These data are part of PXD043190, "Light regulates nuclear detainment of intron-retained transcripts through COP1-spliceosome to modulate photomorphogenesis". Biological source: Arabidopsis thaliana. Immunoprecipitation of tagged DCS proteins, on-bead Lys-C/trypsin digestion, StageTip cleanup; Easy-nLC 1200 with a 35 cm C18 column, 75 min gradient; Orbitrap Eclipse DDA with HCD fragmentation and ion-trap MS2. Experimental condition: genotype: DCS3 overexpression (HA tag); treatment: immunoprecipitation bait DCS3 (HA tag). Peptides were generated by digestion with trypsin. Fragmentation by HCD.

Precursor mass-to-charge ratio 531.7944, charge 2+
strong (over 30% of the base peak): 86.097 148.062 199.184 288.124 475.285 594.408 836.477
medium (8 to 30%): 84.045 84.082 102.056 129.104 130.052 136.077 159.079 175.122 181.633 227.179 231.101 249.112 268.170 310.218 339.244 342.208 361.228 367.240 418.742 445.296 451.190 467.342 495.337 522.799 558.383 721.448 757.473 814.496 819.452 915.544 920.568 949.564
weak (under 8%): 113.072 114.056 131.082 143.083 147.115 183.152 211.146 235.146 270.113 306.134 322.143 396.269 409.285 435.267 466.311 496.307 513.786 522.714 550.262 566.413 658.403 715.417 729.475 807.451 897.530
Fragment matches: {"84.045": "E-H2O immonium", "84.082": "K-NH3 immonium", "86.097": "L/I immonium", "102.056": "E immonium", "130.052": "y1-H2O", "131.082": "internal-GT-CO", "136.077": "Y immonium", "148.062": "y1", "159.079": "internal-GT", "183.152": "internal-PL-CO", "211.146": "internal-PL", "231.101": "y2-H2O", "249.112": "y2", "268.170": "internal-GPL", "288.124": "y3-H2O", "306.134": "y3", "310.218": "internal-PLV", "322.143": "internal-YGT", "367.240": "internal-GPLV", "396.269": "b4", "409.285": "internal-PLVV", "451.190": "y4-H2O", "467.342": "a5", "495.337": "b5", "522.799": "precursor-H2O 2+", "550.262": "y5-H2O", "566.413": "a6", "594.408": "b6", "729.475": "a7", "757.473": "b7", "814.496": "b8", "897.530": "b9-H2O", "915.544": "b9"}
Hits:
* KGPLVVYGTE, near certain
Modifications: none | Formula: C49H79N11O15 | Monoisotopic mass: 1061.5757 Da | Intensity explained: 56% | Backbone bonds with an ion: 6 of 9 | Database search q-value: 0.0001 | Precursor neutral mass: 1061.574 Da | Peptide ends: one end was not made by the enzyme